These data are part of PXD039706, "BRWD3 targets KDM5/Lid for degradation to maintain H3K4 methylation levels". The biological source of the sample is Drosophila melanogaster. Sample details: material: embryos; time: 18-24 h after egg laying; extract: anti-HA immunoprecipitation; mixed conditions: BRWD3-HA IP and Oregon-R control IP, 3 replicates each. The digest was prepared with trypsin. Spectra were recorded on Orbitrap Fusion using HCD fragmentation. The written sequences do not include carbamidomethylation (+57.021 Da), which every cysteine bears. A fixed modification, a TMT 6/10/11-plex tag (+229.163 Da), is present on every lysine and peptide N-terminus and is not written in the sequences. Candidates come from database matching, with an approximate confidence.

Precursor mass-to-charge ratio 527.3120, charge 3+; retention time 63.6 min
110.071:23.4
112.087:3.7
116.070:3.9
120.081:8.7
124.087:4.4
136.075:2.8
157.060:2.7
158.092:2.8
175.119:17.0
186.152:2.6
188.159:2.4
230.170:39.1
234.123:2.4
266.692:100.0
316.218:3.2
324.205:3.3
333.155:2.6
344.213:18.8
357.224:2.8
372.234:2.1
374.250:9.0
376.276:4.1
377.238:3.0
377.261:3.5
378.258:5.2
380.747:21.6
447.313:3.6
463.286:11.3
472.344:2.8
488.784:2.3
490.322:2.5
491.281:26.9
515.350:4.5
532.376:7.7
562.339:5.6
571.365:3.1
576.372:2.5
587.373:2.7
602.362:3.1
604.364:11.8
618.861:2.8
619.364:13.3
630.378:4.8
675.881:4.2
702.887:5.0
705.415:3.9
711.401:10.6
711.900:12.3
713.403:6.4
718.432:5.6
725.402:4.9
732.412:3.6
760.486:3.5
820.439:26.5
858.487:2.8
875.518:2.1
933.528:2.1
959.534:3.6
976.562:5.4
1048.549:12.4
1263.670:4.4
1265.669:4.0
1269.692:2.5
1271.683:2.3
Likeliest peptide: NFITDLDKR
Certainty: 99%
Mods: only the fixed ones; Calculated monoisotopic mass: 1578.9135 Da; Precursor error: +0.4 ppm; Intensity explained: 67%; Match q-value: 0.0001; Source protein: Protein 60A (gbb, P27091); Protein's organism: Drosophila melanogaster; Residues the ladder does not order: none
Annotated peaks: Imm-R-NH3 at 112.087 | Imm-F at 120.081 | y1-NH3+ at 158.092 | y1+ at 175.119 | whole tag at 230.170 | y2++ at 266.692 | a1+ at 316.218 | y3++ at 324.205 | b1+ at 344.213 | y4-NH3++ at 372.234 | y4++ at 380.747 | a2+ at 463.286 | y6++ at 488.784 | b2+ at 491.281 | y2-NH3+ at 515.350 | y2+ at 532.376 | a3+ at 576.372 | b3+ at 604.364 | y8++ at 618.861 | y3-NH3+ at 630.378 | b4+ at 705.415 | y4+ at 760.486 | b5+ at 820.439 | y5-NH3+ at 858.487 | y5+ at 875.518 | b6+ at 933.528 | y6-NH3+ at 959.534 | y6+ at 976.562 | b7+ at 1048.549